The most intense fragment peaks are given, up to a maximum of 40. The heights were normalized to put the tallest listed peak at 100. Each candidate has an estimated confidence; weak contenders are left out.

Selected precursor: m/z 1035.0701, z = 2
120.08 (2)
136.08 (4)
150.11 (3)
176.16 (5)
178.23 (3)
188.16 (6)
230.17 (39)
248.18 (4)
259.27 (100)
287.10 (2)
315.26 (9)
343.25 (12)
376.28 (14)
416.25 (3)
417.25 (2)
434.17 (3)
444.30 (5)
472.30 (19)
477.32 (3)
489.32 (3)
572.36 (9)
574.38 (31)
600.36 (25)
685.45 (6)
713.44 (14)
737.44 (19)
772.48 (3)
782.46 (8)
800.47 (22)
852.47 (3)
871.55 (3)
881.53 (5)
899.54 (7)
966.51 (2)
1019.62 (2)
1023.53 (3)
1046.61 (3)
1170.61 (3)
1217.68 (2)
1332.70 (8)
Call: [TMT6plex]-LEQLSVFGNDYPTK[TMT6plex]
Match probability: 0.99
Not ruled out: -
Modifications: a TMT 6/10/11-plex tag on the N-terminus and a TMT 6/10/11-plex tag on K14
Elemental formula: C89[13C]8H151N19[15N]2O28
Precursor mass error: +0.5 ppm
Matched intensity: 69%
Bonds covered: 13 of 13
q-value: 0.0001
Protein's organism: Bacillus subtilis
Order not shown by the fragments: none
Assigned peaks: y(1) = 376.28 | y(2) = 477.32 | y(3) = 574.38 | y(4) = 737.44 | y(5) = 852.47 | y(6) = 966.51 | y(7) = 1023.53 | y(8) = 1170.61 | b(1) = 343.25 | b(2) = 472.30 | b(3) = 600.36 | b(4) = 713.44 | b(5) = 800.47 | b(6) = 899.54 | b(7) = 1046.61 | b(9) = 1217.68 | b(10) = 1332.70 | b(5)-H2O = 782.46 | b(6)-H2O = 881.53 | a(1) = 315.26 | a(2) = 444.30 | a(3) = 572.36 | a(4) = 685.45 | a(5) = 772.48 | a(6) = 871.55 | internal-GND = 287.10 | internal-FGND = 434.17 | imm. F = 120.08 | imm. Y = 136.08 | intact tag = 230.17

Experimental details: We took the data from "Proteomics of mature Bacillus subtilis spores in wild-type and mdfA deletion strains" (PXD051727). Organism of origin: Bacillus subtilis PY79. The sample: strain: PY79; material: mature spores; extract: high pH reversed-phase peptide fraction; fraction: 5. The proteins underwent trypsin digestion. Note that the instrument was Orbitrap Fusion.